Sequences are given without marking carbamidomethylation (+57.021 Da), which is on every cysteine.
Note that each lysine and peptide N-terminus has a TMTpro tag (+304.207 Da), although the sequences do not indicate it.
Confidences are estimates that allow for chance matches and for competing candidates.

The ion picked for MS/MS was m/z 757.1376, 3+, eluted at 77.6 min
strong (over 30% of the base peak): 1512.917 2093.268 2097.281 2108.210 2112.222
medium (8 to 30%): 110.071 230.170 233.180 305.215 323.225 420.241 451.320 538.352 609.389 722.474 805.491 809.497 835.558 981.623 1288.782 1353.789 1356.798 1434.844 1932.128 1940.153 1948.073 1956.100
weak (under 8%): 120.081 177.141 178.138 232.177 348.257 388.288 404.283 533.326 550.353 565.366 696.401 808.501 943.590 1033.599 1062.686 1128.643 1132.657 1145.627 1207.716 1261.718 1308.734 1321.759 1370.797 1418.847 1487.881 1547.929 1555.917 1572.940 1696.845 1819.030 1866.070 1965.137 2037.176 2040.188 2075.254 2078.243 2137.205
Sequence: DLKP(ox)ENLLLASK
Confidence: 30%
Could also be: none
Observed mass: 2268.391 Da
Identified fragments: whole tag 305.22; b(1) 420.24; y(1) 451.32; b(2) 533.33; y(2) 538.35; y(3) 609.39; y(4) 722.47; y(5) 835.56; y(7) 1062.69; b(5) 1207.72; b(6) 1321.76; b(7) 1434.84; b(8) 1547.93

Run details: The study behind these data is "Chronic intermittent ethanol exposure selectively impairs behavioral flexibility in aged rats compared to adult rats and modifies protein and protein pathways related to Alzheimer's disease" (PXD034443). Source organism: Rattus norvegicus. Sample details: material: hippocampus; time: aged (70 weeks old at start); tmt mix: ethanol gavage and water gavage rats; fraction: 12. The protease here was trypsin. Run on Q Exactive HF.